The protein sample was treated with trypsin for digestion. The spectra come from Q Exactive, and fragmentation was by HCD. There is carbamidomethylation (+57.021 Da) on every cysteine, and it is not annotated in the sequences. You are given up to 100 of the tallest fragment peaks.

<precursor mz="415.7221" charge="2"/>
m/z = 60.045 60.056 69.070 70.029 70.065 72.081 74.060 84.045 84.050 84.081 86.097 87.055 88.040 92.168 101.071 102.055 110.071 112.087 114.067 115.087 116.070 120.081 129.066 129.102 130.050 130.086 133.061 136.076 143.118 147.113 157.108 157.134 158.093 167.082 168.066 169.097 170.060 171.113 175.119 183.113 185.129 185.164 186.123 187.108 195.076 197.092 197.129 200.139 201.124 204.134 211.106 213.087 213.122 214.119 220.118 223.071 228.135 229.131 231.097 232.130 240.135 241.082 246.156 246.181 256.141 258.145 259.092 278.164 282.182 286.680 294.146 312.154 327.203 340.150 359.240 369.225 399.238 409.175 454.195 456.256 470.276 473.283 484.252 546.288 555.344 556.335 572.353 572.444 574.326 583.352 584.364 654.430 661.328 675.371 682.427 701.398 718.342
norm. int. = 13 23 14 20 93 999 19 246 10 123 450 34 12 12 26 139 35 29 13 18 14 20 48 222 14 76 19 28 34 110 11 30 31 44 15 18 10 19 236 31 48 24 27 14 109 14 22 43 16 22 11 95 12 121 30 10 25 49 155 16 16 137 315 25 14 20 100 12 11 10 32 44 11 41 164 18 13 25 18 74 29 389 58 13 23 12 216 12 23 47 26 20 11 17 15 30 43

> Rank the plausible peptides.
1) EEVNIAR: secure

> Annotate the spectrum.
| m/z | ion |
|---|---|
| 175.119 | y1 |
| 246.156 | y2 |
| 359.240 | y3 |
| 473.283 | y4 |
| 572.353 | y5 |
| 286.680 | y5^2+ |
| 701.398 | y6 |
| 259.092 | b2 |
| 157.108 | y1-H2O |
| 158.093 | y1-NH3 |
| 229.131 | y2-NH3 |
| 456.256 | y4-NH3 |
| 278.164 | y5-NH3^2+ |
| 241.082 | b2-H2O |
| 340.150 | b3-H2O |
| 454.195 | b4-H2O |
| 102.055 | a1 |
| 231.097 | a2 |
| 157.134 | int(IA-CO) |
| 185.129 | int(IA) |
| 186.123 | int(VN-CO) |
| 200.139 | int(NI-CO) |
| 214.119 | int(VN) |
| 228.135 | int(NI) |
| 327.203 | int(VNI) |
| 72.081 | V immonium |
| 84.045 | E-H2O immonium |
| 86.097 | L/I immonium |
| 87.055 | N immonium |
| 112.087 | R-NH3 immonium |

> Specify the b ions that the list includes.
b2.

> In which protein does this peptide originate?
Neuronal-specific septin-3 (Septin3, Q9Z1S5), residues 156 to 162.

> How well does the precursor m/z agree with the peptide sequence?
Theoretical m/z 415.7220; mass error +0.3 ppm.